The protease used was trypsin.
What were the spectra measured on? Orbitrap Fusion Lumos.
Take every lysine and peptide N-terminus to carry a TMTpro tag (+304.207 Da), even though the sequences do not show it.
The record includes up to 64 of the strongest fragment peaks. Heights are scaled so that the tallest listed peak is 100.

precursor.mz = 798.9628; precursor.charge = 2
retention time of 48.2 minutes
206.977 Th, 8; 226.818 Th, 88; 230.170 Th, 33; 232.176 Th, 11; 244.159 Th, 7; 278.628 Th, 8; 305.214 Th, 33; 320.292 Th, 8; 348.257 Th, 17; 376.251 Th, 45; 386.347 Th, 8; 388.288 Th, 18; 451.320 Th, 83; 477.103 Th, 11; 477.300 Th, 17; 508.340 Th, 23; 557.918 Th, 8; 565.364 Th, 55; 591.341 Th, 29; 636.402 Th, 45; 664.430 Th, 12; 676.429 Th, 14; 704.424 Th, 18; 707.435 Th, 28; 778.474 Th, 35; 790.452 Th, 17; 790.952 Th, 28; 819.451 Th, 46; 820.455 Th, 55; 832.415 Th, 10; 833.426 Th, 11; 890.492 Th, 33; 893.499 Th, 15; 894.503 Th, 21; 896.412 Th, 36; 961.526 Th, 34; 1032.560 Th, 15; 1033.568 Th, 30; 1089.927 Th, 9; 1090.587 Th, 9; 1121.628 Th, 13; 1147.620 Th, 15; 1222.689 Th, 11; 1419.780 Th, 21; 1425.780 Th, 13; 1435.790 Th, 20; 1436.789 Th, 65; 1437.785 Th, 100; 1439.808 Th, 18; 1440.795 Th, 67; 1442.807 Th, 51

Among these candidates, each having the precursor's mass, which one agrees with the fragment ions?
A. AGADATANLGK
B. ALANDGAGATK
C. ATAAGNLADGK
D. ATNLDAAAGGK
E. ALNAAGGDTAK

D
b and y ions with a match: 3 for A, 2 for B, 5 for C, 15 for D and 2 for E.

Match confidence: secure, 99%
Peak identities:
  305.214 intact tag
  348.257 a_1
  376.251 b_1
  451.320 y_1
  477.300 b_2
  508.340 y_2
  565.364 y_3
  591.341 b_3
  636.402 y_4
  676.429 a_4
  704.424 b_4
  707.435 y_5
  778.474 y_6
  790.452 parent-17^2
  790.952 parent-17^2 iso1
  819.451 b_5
  890.492 b_6
  893.499 y_7
  961.526 b_7
  1032.560 b_8